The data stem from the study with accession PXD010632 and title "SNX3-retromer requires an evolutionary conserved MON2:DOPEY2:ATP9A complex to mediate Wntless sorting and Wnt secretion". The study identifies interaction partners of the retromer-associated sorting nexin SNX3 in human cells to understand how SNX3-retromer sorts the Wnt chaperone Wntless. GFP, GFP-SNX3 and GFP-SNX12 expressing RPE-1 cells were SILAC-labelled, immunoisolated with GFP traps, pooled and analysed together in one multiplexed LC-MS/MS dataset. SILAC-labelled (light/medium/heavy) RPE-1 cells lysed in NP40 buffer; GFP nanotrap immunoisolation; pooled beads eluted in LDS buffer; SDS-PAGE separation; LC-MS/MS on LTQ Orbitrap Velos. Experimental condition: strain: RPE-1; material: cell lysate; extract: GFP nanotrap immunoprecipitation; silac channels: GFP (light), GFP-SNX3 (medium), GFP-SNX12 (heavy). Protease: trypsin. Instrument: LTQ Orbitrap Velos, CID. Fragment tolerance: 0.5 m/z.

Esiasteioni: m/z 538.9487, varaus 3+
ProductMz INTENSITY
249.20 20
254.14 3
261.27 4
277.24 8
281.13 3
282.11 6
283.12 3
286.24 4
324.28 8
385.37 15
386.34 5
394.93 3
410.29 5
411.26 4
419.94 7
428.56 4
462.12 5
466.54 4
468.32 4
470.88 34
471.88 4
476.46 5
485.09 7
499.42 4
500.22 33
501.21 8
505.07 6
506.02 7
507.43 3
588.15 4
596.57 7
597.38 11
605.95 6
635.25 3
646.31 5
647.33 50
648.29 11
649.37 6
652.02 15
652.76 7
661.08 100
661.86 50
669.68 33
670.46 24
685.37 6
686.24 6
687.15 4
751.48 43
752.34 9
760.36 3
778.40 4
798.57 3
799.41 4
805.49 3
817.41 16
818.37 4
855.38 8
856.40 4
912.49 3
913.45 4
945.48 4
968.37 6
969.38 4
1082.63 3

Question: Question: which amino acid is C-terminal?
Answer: That is arginine (R).

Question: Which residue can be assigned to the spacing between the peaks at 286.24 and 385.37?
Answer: Measured gap 99.13 versus residue mass 99.07: a match to valine (V).

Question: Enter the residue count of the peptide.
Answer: 14 residues in total.

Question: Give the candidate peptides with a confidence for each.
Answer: LYQQHGAGLFDVTR[+10.0083] [0.99]

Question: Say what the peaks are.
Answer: [(286.24, "y2"), (385.37, "y3"), (500.22, "y4"), (647.33, "y5"), (324.28, "y5^2"), (760.36, "y6"), (817.41, "y7"), (945.48, "y9"), (1082.63, "y10"), (605.95, "y11^2"), (669.68, "y12^2"), (751.48, "y13^2"), (277.24, "b2"), (855.38, "b8"), (799.41, "y7-H2O"), (661.08, "y12-H2O^2"), (249.20, "a2"), (386.34, "y3 isotope"), (501.21, "y4 isotope"), (648.29, "y5 isotope"), (818.37, "y7 isotope"), (856.40, "b8 isotope")]

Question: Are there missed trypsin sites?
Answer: None were missed.

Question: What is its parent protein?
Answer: Tripeptidyl-peptidase 1 (TPP1, O14773), residues 507 to 520.

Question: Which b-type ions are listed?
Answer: b2 and b8.

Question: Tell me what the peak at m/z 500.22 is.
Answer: The peak at m/z 500.22 is y4: the last 4 residues (DVTR), charge 1+.